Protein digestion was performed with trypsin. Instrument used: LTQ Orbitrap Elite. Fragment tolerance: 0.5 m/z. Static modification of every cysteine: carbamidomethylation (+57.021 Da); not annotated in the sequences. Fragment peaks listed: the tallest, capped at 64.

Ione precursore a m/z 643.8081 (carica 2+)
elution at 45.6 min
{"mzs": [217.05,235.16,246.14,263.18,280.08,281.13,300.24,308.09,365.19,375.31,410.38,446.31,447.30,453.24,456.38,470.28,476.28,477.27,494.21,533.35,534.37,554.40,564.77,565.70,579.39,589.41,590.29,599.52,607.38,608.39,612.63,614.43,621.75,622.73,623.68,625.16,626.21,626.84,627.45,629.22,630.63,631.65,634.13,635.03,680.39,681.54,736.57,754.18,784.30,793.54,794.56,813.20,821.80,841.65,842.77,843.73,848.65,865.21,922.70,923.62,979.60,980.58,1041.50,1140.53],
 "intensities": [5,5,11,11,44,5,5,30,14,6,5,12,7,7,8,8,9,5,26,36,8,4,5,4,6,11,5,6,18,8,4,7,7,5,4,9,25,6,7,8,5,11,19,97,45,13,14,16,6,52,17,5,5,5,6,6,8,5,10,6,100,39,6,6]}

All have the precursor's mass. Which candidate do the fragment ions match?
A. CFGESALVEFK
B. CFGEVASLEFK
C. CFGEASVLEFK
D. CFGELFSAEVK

Option: D; peptide: CFGELFSAEVK.

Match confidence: 99%
Peak assignments:
mz,ion
246.14,y2
280.08,a2
308.09,b2
365.19,b3
375.31,y3
446.31,y4
476.28,b4-H2O
494.21,b4
533.35,y5
534.37,y5 M+1
579.39,a5
589.41,b5-H2O
590.29,b5-H2O M+1
607.38,b5
608.39,b5 M+1
635.03,p-H2O 2+
680.39,y6
681.54,y6 M+1
793.54,y7
794.56,y7 M+1
922.70,y8
923.62,y8 M+1
979.60,y9
980.58,y9 M+1
1041.50,b9
1140.53,b10